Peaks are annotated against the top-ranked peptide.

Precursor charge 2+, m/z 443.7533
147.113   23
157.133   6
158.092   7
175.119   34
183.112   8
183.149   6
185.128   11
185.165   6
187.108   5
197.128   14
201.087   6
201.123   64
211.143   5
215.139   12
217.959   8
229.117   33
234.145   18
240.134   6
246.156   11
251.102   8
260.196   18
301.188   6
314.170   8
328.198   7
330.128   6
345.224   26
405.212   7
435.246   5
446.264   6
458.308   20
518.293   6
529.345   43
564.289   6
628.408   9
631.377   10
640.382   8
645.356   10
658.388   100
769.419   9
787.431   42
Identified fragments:
175.119 → y1+
246.156 → y2+
345.224 → y3+
458.308 → y4+
529.345 → y5+
658.388 → y6+
787.431 → y7+
229.117 → b2+
158.092 → y1-NH3+
328.198 → y3-NH3+
640.382 → y6-H2O+
769.419 → y7-H2O+
201.123 → a2+
157.133 → int(AI-CO)
185.128 → int(AI)
201.087 → int(EA)
314.170 → int(EAI)
330.128 → int(EEA)
Putative peptide: VEEAIVAR
Confidence: confident
PTMs: none; Chemical formula: C38H67N11O13; Monoisotopic mass: 885.4920 Da; Precursor neutral mass: 885.492 Da

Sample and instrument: Sample from Homo sapiens. Cleavage enzyme: trypsin. The instrument in this experiment was Q Exactive HF. Processing: isotope clusters collapsed and converted to charge 1; other peaks left as measured.